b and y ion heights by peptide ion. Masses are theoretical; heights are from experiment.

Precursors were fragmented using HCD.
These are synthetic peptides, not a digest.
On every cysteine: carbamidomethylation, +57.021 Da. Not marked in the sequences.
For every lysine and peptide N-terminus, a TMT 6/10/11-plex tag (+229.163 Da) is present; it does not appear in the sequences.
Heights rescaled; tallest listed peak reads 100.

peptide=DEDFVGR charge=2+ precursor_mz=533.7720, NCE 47
-----
175.119 : 50% <y1>
232.140 : 11% <y2>
331.209 : 7% <y3>
345.197 : 18% <b1>
474.240 : 12% <b2>
478.277 : 36% <y4>
589.267 : 100% <b3>
593.304 : 5% <y5>
722.347 : 12% <y6>
736.335 : 15% <b4>
835.404 : 2% <b5>
-----

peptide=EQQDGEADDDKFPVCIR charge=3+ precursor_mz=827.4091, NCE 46
-----
175.119 : 92% <y1>
288.203 : 20% <y2>
359.213 : 100% <b1>
448.234 : 20% <y3>
487.271 : 53% <b2>
547.302 : 6% <y4>
574.844 : 14% <y7^2+>
615.330 : 20% <b3>
632.358 : 7% <y8^2+>
644.355 : 46% <y5>
689.871 : 2% <y9^2+>
730.357 : 44% <b4>
787.378 : 15% <b5>
791.423 : 15% <y6>
845.402 : 4% <b11^2+>
916.421 : 15% <b6>
933.449 : 1% <y14^2+>
987.458 : 4% <b7>
1102.485 : 6% <b8>
1148.681 : 5% <y7>
1217.512 : 4% <b9>
1263.708 : 2% <y8>
1332.539 : 8% <b10>
-----

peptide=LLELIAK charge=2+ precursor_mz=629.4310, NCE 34
-----
343.254 : 100% <b1>
376.276 : 48% <y1>
447.313 : 82% <y2>
456.338 : 58% <b2>
560.397 : 59% <y3>
585.381 : 85% <b3>
673.481 : 61% <y4>
698.465 : 57% <b4>
802.524 : 43% <y5>
811.549 : 42% <b5>
882.586 : 18% <b6>
915.608 : 54% <y6>
-----